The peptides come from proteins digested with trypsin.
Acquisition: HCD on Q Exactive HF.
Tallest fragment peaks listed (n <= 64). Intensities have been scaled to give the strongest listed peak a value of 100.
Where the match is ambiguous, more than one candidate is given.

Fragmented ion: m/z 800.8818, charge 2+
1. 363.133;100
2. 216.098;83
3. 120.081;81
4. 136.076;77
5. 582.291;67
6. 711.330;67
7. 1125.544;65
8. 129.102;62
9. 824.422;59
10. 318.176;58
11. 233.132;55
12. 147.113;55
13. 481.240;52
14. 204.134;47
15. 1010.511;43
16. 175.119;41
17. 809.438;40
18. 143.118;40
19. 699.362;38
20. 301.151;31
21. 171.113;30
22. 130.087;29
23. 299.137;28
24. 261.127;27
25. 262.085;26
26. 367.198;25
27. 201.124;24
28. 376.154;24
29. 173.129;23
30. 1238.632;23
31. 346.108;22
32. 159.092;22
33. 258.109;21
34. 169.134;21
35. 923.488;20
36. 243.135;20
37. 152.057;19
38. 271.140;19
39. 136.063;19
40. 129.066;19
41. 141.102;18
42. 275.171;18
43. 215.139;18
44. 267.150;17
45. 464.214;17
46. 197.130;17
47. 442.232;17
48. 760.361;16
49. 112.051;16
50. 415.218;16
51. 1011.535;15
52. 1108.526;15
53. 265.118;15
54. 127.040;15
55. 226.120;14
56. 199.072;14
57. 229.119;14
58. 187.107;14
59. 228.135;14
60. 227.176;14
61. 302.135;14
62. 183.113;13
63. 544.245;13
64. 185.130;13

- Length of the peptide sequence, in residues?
  14 residues.

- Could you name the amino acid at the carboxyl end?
  K (lysine).

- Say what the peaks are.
  147.11	y1
204.13	y2
318.18	y3
481.24	y4
582.29	y5
711.33	y6
824.42	y7
923.49	y8
1010.51	y9
1125.54	y10
1238.63	y11
216.10	b2
363.13	b3
129.10	y1-H2O
130.09	y1-NH3
187.11	y2-NH3
301.15	y3-NH3
464.21	y4-NH3
1108.53	y10-NH3
199.07	b2-NH3
299.14	b3-CH4SO
346.11	b3-NH3
201.12	int. ID-CO
215.14	int. IE-CO
229.12	int. ID
233.13	int. M(ox)I-CO
243.14	int. IE
261.13	int. M(ox)I
262.09	int. NM(ox)
265.12	int. TY
302.14	int. DSV
376.15	int. M(ox)ID
415.22	int. IDSV
136.08	imm. Y

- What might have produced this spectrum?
  TNM(ox)IDSVIETYNGK
Certainty: firm, 99%

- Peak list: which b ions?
  b2 and b3.